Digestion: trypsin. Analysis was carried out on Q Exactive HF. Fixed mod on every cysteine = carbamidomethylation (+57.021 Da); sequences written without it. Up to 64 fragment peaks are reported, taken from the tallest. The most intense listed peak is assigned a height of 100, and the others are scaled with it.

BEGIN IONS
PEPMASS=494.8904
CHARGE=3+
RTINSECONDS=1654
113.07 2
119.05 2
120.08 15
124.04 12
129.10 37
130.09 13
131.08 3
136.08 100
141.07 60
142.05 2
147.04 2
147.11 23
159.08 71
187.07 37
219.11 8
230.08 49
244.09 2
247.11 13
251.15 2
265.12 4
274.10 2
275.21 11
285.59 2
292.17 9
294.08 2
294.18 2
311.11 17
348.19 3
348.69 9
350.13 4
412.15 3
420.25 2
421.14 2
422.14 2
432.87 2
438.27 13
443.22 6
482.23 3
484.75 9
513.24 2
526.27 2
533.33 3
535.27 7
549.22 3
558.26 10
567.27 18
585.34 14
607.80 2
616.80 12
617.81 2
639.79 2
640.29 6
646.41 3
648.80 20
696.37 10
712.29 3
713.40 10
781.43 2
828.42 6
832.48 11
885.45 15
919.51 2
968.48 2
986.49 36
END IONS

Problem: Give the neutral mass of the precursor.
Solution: 1481.649 Da, where the mass equals 3 times (m/z − 1.00728).

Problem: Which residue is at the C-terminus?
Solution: Lysine, symbol K.

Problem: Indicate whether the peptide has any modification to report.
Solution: Yes, it has oxidation on M4.

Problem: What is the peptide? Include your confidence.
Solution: GEYM[Oxidation]TGDQFYKK (0.99)

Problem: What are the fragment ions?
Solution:
Imm-F: 120.08
y1-H2O: 129.10
y1-NH3: 130.09
Imm-Y: 136.08
y1: 147.11
a2: 159.08
b2: 187.07
int(DQ): 244.09
int(TGD): 274.10
y2: 275.21
int(YK): 292.17
int(YM[Oxidation]): 311.11
y5-NH3++: 348.69
b3: 350.13
int(YM[Oxidation]T): 412.15
int(M[Oxidation]TGD): 421.14
y10+++: 432.87
y3: 438.27
y7++: 443.22
y8-H2O++: 484.75
y9-CH4SO++: 535.27
y9-H2O++: 558.26
y9++: 567.27
y4: 585.34
y10-CH4SO++: 616.80
y10-H2O++: 639.79
y10-NH3++: 640.29
y10++: 648.80
y5-NH3: 696.37
y5: 713.40
y6: 828.42
y7: 885.45
y8-H2O: 968.48
y8: 986.49
Likely also present: ASGELLTTAK, charge 2, m/z 495.78; its peaks: y4 420.25, y5 533.33, y6 646.41, y8 832.48, y9 919.51